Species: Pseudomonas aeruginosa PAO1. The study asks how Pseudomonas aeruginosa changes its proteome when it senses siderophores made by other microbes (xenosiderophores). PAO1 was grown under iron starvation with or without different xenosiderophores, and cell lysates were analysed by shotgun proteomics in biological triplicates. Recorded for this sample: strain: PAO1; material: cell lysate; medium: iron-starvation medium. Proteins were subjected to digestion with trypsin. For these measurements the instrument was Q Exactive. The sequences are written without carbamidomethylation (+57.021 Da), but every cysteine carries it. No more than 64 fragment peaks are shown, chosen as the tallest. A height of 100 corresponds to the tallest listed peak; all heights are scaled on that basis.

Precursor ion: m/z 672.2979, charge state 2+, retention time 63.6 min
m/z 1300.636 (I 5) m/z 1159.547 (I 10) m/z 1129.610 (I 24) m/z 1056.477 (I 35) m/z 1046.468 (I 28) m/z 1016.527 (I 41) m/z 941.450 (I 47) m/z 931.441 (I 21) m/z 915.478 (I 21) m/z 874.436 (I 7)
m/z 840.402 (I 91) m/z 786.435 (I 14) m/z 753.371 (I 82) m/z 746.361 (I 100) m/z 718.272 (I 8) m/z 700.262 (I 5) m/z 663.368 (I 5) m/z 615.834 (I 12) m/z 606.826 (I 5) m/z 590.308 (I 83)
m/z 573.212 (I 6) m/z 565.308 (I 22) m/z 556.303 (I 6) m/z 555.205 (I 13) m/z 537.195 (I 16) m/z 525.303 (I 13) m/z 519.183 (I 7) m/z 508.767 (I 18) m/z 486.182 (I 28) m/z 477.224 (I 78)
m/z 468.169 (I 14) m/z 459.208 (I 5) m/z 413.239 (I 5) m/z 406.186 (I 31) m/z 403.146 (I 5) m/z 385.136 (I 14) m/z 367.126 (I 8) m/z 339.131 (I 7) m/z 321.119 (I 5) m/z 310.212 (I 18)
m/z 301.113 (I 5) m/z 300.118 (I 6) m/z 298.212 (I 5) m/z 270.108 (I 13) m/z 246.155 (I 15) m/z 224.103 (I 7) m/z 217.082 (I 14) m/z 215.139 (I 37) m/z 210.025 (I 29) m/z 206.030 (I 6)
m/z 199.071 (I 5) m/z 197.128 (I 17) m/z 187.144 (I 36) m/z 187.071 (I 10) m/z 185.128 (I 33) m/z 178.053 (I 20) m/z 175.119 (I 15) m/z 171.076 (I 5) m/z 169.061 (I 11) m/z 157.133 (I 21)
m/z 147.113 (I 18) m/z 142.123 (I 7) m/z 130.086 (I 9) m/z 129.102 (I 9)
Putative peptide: EGTDTSYLACAR
Confidence: confident
Lower-ranked matches: none in contention
Molecular formula: C54H86N16O22S | Matched intensity: 48% | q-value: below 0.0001 | Protein match: Bifunctional protein PutA (putA, Q9I5F6) | Residues: 387-398 | Observed mass: 1342.581 Da
Peak annotations:
157.13 int(LA-CO)
169.06 b2-H2O
175.12 y1
185.13 int(LA)
187.07 b2
199.07 int(TD-H2O)
217.08 int(TD)
246.16 y2
270.11 b3-H2O
385.14 b4-H2O
403.15 b4
406.19 y3
477.22 y4
486.18 b5-H2O
573.21 b6-H2O
590.31 y5
753.37 y6
840.40 y7
941.45 y8
1056.48 y9
Probable co-eluting peptide: LTLTEDPKEAVK [z=2] - y1 147.11, b2 215.14, y7 786.44, y8 915.48, y9 1016.53, y10 1129.61